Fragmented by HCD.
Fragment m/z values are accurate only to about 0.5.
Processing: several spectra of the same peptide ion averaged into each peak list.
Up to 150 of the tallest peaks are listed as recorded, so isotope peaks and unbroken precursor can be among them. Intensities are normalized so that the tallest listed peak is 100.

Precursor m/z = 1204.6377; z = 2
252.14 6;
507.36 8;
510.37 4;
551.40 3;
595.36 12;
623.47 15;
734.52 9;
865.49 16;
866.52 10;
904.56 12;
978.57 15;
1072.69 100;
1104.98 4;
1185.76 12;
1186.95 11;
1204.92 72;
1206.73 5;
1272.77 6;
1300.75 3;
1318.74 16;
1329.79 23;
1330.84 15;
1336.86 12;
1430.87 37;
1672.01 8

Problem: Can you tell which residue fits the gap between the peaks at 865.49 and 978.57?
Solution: For a gap of 113.08, the match is leucine or isoleucine (L/I), with residue mass 113.08.

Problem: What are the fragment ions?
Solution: y4 507.36, y6 734.52, y8 904.56, y10 1072.69, y11 1185.76, y12 1272.77, y13 1329.79, y14 1430.87, y16 1672.01, y21++ 1104.98, b6 623.47, b8 865.49, b9 978.57, b13 1336.86, b12-NH3 1206.73, b13-H2O 1318.74, a6 595.36, b8 iso1 866.52, y11 iso1 1186.95, y13 iso1 1330.84

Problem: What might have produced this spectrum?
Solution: SLDLGHNQLTGSIPAGLVQGQFR
Reliability: 0.99

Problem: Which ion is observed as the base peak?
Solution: Assignment for m/z 1072.69: y10, i.e. the last 10 residues (PAGLVQGQFR), charge 1+.

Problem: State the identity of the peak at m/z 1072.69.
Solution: mz=1072.69; ion=y10; description=the last 10 residues (PAGLVQGQFR), charge 1+